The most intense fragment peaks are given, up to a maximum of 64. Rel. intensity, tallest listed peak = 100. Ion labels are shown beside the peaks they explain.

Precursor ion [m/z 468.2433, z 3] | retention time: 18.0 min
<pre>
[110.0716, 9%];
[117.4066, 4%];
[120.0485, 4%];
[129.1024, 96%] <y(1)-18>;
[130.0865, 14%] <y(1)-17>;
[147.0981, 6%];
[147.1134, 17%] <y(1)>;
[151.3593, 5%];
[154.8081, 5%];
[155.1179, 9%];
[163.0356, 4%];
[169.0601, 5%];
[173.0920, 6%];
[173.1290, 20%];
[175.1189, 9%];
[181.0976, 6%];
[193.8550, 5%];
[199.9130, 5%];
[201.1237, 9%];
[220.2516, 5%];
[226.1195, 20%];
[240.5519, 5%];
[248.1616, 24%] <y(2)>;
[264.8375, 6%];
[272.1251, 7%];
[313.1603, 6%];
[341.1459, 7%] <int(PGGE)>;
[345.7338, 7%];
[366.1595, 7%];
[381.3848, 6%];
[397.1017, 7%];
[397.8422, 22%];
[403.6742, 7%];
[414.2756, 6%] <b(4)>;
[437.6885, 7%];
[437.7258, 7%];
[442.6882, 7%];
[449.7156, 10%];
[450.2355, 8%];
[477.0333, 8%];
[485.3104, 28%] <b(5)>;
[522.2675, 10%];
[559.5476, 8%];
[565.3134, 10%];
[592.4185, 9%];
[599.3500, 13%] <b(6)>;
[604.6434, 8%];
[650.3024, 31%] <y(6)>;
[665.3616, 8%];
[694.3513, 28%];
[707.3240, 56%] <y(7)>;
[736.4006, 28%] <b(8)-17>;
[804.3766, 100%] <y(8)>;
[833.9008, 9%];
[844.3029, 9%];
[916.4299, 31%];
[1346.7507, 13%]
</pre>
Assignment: KLTAANPGGESETK
ID confidence: secure
Modified residues: none | Explained intensity: 51% | Bonds covered: 7 of 13 | Protein match: Outer membrane protein beta-barrel domain-containing protein (FUT82_03755, A0A0B7GZJ6) | Measured neutral mass: 1401.708 Da

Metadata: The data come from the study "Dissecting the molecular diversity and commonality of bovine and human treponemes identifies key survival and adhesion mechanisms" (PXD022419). Experimental condition: organism: Treponema phagedenis; material: cell pellet. The digesting enzyme was trypsin. The mass spectrometer used for acquisition was Q Exactive.